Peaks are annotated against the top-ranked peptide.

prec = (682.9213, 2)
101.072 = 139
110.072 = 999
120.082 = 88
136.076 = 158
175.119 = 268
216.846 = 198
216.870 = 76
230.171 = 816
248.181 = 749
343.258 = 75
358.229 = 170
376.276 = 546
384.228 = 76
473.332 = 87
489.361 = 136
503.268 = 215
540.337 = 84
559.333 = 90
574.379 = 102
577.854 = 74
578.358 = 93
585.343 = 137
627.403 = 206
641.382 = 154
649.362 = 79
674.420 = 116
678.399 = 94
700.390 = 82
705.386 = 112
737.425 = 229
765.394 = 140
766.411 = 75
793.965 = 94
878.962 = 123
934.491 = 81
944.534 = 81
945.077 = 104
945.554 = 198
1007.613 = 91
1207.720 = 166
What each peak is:
ion	m/z
whole tag	230.171
y1	376.276
b1	358.229
immonium Y	136.076
immonium Q	101.072
y2	489.361
y6	1007.613
Sequence: [TMT6plex]-QYQNILK[TMT6plex]
Confidence in the match: firm
Elemental formula: C57[13C]8H107N13[15N]2O16; Theoretical neutral mass: 1363.8229 Da; Share of listed intensity explained: 27%; Bonds covered: 3 of 6; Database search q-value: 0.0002; From protein: Pleckstrin homology domain containing M3 (Plekhm3, A0ABK0L3E5); Position in protein: 358-364; Organism: Rattus norvegicus; Measured neutral mass: 1363.828 Da; Stretches of unproven order: Y2-I5

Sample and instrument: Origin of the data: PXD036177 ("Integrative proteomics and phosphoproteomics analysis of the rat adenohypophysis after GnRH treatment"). Species sampled: Rattus norvegicus. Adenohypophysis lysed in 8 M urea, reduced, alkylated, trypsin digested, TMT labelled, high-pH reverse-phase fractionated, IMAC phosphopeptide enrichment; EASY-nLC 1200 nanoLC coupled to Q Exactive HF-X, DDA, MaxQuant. The sample: material: adenohypophysis; multiplexed conditions: negative control and GnRH (gonadorelin) treated. Digestion was done with trypsin. Fragmentation method: HCD.